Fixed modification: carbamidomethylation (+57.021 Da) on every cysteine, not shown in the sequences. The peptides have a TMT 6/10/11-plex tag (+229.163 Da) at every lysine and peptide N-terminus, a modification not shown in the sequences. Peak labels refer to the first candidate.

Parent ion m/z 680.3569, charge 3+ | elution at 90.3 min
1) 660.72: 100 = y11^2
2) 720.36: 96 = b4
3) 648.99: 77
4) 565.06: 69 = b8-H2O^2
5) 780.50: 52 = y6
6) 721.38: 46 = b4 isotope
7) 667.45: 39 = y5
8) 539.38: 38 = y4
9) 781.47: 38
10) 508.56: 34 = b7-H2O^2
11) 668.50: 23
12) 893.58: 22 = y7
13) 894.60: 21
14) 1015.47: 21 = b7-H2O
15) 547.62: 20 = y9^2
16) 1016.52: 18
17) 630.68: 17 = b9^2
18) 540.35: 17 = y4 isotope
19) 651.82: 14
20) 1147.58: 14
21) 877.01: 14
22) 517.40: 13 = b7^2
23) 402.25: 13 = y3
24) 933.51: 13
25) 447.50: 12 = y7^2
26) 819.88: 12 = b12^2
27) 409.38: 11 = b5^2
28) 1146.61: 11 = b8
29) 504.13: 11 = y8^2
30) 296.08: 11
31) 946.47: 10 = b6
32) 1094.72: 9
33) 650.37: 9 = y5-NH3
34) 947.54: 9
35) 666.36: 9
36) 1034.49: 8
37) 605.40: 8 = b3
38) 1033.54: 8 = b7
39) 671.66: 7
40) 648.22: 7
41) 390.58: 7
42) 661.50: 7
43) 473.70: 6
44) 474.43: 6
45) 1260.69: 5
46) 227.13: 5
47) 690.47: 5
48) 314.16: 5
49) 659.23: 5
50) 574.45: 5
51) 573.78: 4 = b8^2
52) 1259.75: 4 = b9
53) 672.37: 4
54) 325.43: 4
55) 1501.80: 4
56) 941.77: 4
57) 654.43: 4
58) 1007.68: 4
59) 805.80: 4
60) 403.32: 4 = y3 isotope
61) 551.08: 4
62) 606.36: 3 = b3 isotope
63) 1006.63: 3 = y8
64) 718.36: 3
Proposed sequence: CSQDPESLLLQHNLR
Probability: 99%
Alternatives: -
Modified residues: only the fixed ones | Elemental formula: C83[13C]4H144N25[15N]O28S | Theoretical neutral mass: 2038.0469 Da | Precursor error: +1.0 ppm | Cleavages seen: 10 of 14 | Taxon: Homo sapiens

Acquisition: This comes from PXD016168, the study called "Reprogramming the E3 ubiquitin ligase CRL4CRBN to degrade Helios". The biological source of the sample is Homo sapiens. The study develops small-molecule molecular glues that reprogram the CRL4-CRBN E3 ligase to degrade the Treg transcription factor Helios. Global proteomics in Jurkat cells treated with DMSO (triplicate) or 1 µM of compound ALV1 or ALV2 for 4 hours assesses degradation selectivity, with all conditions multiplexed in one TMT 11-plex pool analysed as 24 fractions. Conditions of this sample: run type: fraction series; strain: Jurkat; material: cells; health: T-cell acute lymphoblastic leukemia cell line; time: 4 hours; tmt channels: vehicle (DMSO) x3, ALV1 1 µM, ALV2 1 µM; fraction: 14. The protease used was trypsin. Fragmentation by CID; spectra measured on Orbitrap Fusion Lumos. Low-resolution MS/MS; allow 0.5 m/z on fragment masses.